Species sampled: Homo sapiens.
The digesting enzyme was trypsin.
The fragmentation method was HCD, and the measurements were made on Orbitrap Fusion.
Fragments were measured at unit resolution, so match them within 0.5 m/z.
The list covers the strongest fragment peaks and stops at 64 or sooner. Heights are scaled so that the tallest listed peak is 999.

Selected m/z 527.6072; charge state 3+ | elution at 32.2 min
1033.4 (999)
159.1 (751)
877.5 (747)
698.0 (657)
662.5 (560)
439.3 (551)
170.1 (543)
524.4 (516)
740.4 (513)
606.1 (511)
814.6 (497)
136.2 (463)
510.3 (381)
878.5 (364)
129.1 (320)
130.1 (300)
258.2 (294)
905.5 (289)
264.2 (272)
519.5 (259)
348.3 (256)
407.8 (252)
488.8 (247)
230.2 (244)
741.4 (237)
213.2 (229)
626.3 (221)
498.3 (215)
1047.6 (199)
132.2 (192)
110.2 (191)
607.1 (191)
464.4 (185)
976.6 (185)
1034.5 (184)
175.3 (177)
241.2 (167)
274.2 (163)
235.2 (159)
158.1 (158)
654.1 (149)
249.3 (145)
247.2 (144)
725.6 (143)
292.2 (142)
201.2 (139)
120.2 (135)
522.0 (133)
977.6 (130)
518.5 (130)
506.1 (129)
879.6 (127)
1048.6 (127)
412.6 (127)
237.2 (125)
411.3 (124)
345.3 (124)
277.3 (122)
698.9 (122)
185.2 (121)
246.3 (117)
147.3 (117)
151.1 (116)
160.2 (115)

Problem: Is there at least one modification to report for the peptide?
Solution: The answer is no.

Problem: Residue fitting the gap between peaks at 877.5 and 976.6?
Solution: A gap of 99.1 fits valine (V), residue mass 99.1.

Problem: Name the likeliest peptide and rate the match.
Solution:
* WALYAVHNQSHVR	99%

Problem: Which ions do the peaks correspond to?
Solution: y(1) 175.3, y(2) 274.2, y(3) 411.3, y(4) 498.3, y(5) 626.3, y(6) 740.4, y(7) 877.5, y(7)++ 439.3, y(8) 976.6, y(8)++ 488.8, y(9) 1047.6, y(9)++ 524.4, y(10)++ 606.1, y(11)++ 662.5, y(12)++ 698.0, b(2) 258.2, y(1)-NH3 158.1, a(2) 230.2, prec-H2O+++ 522.0, H immonium 110.2, Y immonium 136.2, W immonium 159.1, y(6) M+1 741.4, y(7) M+1 878.5, y(8) M+1 977.6, y(9) M+1 1048.6